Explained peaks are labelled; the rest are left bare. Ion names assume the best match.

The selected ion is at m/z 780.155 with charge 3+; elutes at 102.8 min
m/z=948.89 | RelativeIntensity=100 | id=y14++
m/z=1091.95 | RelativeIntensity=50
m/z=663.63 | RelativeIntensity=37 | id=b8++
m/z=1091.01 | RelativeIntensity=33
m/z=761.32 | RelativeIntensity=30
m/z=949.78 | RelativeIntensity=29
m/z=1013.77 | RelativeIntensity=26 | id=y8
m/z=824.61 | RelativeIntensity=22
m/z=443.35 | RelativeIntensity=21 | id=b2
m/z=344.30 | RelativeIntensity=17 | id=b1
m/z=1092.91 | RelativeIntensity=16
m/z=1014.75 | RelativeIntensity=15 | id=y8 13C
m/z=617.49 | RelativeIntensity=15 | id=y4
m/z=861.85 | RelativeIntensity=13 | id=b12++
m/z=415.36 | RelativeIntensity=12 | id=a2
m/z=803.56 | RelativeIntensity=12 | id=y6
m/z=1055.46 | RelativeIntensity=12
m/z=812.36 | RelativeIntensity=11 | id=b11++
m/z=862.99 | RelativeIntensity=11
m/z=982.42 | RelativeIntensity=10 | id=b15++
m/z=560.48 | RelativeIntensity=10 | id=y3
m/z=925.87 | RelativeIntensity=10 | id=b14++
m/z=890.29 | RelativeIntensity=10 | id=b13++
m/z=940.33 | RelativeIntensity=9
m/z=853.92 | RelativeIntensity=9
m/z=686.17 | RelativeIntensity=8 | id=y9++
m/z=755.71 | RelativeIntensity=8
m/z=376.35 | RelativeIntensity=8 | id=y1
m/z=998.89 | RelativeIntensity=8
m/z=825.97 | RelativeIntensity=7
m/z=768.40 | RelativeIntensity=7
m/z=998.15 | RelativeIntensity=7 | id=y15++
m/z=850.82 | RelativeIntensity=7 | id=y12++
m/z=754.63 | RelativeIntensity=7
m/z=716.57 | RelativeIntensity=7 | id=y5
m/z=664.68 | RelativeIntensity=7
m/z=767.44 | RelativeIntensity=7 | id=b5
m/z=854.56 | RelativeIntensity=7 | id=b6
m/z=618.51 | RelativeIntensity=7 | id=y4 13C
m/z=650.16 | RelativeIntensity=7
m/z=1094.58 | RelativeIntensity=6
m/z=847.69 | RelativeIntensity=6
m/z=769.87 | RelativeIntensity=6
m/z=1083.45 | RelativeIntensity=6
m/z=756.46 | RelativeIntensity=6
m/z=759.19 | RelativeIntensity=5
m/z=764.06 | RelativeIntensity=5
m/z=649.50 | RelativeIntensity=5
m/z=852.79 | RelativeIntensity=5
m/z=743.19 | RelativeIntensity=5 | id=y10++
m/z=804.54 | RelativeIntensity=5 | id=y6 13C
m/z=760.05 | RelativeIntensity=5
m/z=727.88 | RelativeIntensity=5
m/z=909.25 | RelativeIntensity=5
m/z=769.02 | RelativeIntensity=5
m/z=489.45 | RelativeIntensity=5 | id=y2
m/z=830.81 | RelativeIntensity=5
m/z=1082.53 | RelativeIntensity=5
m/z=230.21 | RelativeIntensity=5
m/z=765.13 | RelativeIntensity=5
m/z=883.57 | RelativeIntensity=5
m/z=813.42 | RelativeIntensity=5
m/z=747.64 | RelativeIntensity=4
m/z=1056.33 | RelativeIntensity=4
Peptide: [+229.1629]-NVPVQSNK[+229.1629]PLSVGALK[+229.1629]
Confidence: confident
Mods: a TMT 6/10/11-plex tag on the N-terminus, a TMT 6/10/11-plex tag on K8 and a TMT 6/10/11-plex tag on K16 | Elemental formula: C97[13C]12H187N24[15N]3O28 | Intensity explained: 51% | Cleavages seen: 13 of 15 | From protein: Probable E3 ubiquitin-protein ligase HERC6 (HERC6, Q8IVU3) | Location: 219-234 | Organism: Homo sapiens | Order not shown by the fragments: P3-V4, P9-L10

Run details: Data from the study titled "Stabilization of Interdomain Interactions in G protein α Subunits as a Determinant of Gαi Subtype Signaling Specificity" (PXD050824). Source species: Homo sapiens. Proximity-labeling proteomics compared the interaction partners of the closely related G protein subunits Gαi1 and Gαi2 to explain why Gαi1 engages targets such as PDZ-RhoGEF more strongly. Labeled proteins were digested on bead, multiplexed with TMT 11-plex and fractionated, so each run mixes all conditions. The peptides result from digestion with trypsin. The peptide ions were fragmented by CID; the mass spectrometer was Orbitrap Fusion. Fragment m/z values are accurate only to about 0.5.